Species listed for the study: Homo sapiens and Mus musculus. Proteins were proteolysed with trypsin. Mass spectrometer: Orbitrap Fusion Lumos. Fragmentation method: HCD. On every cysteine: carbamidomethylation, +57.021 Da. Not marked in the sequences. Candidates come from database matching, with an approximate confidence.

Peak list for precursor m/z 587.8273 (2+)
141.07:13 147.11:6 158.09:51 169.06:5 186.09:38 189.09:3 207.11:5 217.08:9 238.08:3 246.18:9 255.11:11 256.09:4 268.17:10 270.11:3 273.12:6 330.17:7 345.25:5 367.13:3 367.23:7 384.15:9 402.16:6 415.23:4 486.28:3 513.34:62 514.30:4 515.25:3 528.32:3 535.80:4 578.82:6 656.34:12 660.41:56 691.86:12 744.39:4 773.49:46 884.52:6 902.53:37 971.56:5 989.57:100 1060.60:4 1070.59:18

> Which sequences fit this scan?
NASELFPAVVK
Conf.: confident, 99%
Also possible: none

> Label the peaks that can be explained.
147.11 → y1
246.18 → y2
345.25 → y3
513.34 → y5
660.41 → y6
773.49 → y7
902.53 → y8
989.57 → y9
1060.60 → y10
186.09 → b2
273.12 → b3
402.16 → b4
515.25 → b5
884.52 → y8-H2O
971.56 → y9-H2O
486.28 → y9-H2O++
169.06 → b2-NH3
255.11 → b3-H2O
256.09 → b3-NH3
384.15 → b4-H2O
158.09 → a2
578.82 → precursor-H2O++
189.09 → internal SE-CO
217.08 → internal SE
268.17 → internal PAV
330.17 → internal SEL
367.23 → internal PAVV
415.23 → internal FPAV

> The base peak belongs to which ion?
The ion at m/z 989.57 is y9, corresponding to the last 9 residues (SELFPAVVK), charge 1+.